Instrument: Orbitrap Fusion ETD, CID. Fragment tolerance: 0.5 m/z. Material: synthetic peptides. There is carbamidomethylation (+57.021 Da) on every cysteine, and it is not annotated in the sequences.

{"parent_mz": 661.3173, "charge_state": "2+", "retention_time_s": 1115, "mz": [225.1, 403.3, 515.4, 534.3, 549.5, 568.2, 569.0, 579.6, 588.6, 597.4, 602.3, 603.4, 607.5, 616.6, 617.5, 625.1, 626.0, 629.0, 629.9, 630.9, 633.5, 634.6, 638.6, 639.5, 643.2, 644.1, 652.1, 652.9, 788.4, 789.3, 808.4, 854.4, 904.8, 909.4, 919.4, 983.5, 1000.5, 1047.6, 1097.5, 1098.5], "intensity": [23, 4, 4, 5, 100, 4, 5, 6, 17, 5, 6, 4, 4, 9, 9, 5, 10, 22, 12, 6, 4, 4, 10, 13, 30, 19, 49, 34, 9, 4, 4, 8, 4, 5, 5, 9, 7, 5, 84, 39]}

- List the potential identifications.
  SHPPDKWAQGAGA
Probability: 99%
Other candidates: none found

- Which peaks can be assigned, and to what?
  {"b2": 225.1, "y5": 403.3, "b5": 534.3, "y11++": 549.5, "b11++": 588.6, "p-H2O++": 652.1, "y8": 788.4, "y8 M+1": 789.3, "b8": 919.4, "y10-NH3": 983.5, "y10": 1000.5, "b9": 1047.6, "y11": 1097.5, "y11 M+1": 1098.5}